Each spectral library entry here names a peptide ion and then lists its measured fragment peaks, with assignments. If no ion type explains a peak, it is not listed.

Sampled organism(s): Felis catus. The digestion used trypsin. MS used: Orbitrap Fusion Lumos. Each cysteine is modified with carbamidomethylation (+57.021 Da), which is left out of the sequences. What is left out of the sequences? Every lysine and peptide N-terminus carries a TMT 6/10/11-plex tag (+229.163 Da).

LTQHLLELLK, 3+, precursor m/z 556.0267
110.071 44 Imm-H
199.180 4 int(LL-CO)
215.138 2 int(LE-CO)
227.175 4 int(LL)
230.170 13 intact tag
243.133 5 int(LE)
343.255 4 b1
346.699 3 b4-NH3 2+
355.213 100 b4 2+
376.275 37 y1
411.755 38 b5 2+
426.293 2 b2-H2O
444.301 5 b2
468.297 14 b6 2+
471.348 2 y2-H2O
489.359 41 y2
532.818 26 b7 2+
544.366 4 a3
554.351 4 b3-H2O
572.360 78 b3
589.361 3 b8 2+
602.443 33 y3
681.424 5 a4
709.419 33 b4
713.474 6 y4-H2O
731.486 42 y4
822.501 4 b5
844.569 49 y5
957.657 6 y6
Posterior probability: 99%